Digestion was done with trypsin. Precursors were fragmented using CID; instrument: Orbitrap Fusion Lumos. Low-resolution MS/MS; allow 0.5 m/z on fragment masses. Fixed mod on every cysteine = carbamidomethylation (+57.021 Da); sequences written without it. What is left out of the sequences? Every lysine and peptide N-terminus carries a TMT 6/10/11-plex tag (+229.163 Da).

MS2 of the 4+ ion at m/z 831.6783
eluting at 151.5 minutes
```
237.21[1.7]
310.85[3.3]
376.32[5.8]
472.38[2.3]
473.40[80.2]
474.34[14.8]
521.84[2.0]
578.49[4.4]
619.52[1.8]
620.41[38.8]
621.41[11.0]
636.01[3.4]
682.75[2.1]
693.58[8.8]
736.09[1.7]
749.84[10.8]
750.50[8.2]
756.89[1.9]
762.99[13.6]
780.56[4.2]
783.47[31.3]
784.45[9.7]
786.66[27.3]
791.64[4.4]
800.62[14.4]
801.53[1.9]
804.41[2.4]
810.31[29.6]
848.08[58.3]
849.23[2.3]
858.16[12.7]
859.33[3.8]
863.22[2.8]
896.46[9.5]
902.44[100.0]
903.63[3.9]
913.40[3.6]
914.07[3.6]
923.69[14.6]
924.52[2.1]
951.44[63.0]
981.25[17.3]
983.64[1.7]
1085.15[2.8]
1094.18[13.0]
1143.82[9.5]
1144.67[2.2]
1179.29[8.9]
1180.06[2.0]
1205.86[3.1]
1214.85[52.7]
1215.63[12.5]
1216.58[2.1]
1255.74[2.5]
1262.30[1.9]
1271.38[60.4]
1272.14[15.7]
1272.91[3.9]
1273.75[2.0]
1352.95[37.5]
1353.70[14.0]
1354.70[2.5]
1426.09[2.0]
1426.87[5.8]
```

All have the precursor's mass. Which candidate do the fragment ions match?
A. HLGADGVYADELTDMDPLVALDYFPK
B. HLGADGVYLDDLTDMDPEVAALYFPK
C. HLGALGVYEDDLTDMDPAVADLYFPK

Answer: B
Count of matched b and y ions: 15 for A, 29 for B and 13 for C.

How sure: 99%
Annotation:
310.85 → y3 2+
376.32 → y1
473.40 → y2
474.34 → y2 isotope
578.49 → b9 2+
620.41 → y3
621.41 → y3 isotope
636.01 → b10 2+
682.75 → y10 2+
693.58 → b11 2+
749.84 → b12 2+
780.56 → b6
783.47 → y4
784.45 → y4 isotope
791.64 → b13-H2O 2+
800.62 → b13 2+
858.16 → b14 2+
863.22 → y13 2+
896.46 → y5
913.40 → y14 2+
923.69 → b15 2+
981.25 → b16 2+
1094.18 → b18 2+
1143.82 → b19 2+
1179.29 → b20 2+
1214.85 → b21 2+
1271.38 → b22 2+
1352.95 → b23 2+